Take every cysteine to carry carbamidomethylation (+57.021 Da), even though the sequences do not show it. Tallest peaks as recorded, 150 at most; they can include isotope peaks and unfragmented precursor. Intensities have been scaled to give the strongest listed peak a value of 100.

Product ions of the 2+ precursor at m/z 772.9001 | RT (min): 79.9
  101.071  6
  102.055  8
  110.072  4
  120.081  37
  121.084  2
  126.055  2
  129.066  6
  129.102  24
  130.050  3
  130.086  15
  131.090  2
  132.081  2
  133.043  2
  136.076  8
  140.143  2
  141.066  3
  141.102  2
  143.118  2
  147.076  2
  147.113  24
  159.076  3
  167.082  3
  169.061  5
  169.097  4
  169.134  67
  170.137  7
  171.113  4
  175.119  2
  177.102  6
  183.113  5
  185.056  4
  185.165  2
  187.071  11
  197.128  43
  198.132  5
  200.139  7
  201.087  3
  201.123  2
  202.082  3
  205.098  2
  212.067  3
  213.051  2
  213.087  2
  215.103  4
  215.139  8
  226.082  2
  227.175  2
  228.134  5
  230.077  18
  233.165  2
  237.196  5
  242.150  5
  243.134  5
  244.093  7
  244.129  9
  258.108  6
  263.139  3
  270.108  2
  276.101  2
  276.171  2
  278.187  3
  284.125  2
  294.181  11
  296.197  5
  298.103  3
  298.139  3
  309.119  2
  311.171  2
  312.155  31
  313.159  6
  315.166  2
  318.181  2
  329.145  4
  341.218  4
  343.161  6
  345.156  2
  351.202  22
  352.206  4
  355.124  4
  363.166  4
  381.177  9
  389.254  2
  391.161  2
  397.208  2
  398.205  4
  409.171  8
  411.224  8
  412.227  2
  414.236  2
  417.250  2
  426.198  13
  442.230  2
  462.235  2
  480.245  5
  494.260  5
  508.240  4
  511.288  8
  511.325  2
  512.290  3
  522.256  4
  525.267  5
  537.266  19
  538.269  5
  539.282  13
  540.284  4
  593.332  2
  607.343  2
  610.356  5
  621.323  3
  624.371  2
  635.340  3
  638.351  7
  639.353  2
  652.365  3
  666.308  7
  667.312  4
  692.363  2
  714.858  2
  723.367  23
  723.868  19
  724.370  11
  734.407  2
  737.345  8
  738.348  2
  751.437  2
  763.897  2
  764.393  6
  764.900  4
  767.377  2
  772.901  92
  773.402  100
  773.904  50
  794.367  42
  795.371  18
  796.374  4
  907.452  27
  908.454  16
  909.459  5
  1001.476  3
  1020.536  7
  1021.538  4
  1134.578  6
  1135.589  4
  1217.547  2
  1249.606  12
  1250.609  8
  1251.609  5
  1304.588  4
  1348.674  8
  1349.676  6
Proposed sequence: VPVDNLLGAEGEGFK
Reliability: near certain
PTMs: none
Error: -1.7 ppm
Share of listed intensity explained: 84%
Bond coverage: 14 of 14
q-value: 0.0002
Protein: Very long-chain specific acyl-CoA dehydrogenase, mitochondrial (Bma-acdh-12, A0A4E9FBV0)
Residues: 290-304
Species: Brugia malayi
Precursor neutral mass: 1543.786 Da
Order not shown by the fragments: none
Peak identities: p^2 13C 773.402 | p^2 772.901 | a2 169.134 | p^2 13C2 773.904 | b2 197.128 | y8 794.367 | imm F 120.081 | internal PVD 312.155 | y9 907.452 | y1-H2O 129.102 | y1 147.113 | y14^2 723.367 | y3 351.202 | y5 537.266 | y14^2 13C 723.868 | internal DN 230.077 | y8 13C 795.371 | y9 13C 908.454 | y1-NH3 130.086 | internal PVDN 426.198 | internal PVDNL 539.282 | y12 1249.606 | y2 294.181 | y14^2 13C2 724.370 | internal EG 187.071 | b4 411.224 | y13 1348.674 | y12 13C 1250.609 | y7 737.345 | imm E 102.055 | y6 666.308 | a2 13C 170.137 | b6 638.351 | internal GEG 244.093 | internal NL-CO 200.139 | y10 1020.536 | internal GA 129.066 | y13 13C 1349.676 | internal GF-CO 177.102 | internal DNL 343.161 | y11 1134.578 | internal GAE 258.108 | p-NH3^2 764.393 | internal GA-CO 101.071 | internal PVD 13C 313.159 | y12 13C2 1251.609 | b2 13C 198.132 | internal NL 228.134 | internal EG-H2O 169.061 | b5 525.267 | y4 480.245 | a6 610.356 | y5 13C 538.269 | internal LGA 242.150 | y9 13C2 909.459 | b3 296.197 | y11 13C 1135.589 | internal VD 215.103 | internal NLL 341.218 | internal VDN 329.145 | y10 13C 1021.538 | b5-NH3 508.240 | p-NH3^2 13C 764.900 | internal PVDNL 13C 540.284 | y3 13C 352.206 | internal LG 171.113 | y6 13C 667.312 | y8 13C2 796.374 | internal AE 201.087 | b6-NH3 621.323 | internal PVDNLL 652.365 | internal DN-CO 202.082 | internal EG-CO 159.076 | b3-H2O 278.187 | y2-H2O 276.171 | y4-H2O 462.235 | y7 13C 738.348 | internal GF 205.098 | b4 13C 412.227 | b7-NH3 734.407 | internal GEGF 391.161 | p-H2O^2 763.897 | imm F 13C 121.084 | b6 13C 639.353 | b7 751.437 | internal GEG-H2O 226.082 | y14-NH3^2 714.858 | internal LL 227.175 | internal LG-CO 143.118 | internal VDNL 442.230 | y1-NH3 13C 131.090

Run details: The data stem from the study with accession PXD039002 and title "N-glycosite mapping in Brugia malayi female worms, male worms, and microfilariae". Organism of origin: Brugia malayi. The sample: material: microfilariae; time: microfilariae; treatment: PNGase F deglycosylation in 18O water; extract: total tryptic peptides (no enrichment). Digestion protease: trypsin. Instrument and fragmentation method: Q Exactive, HCD.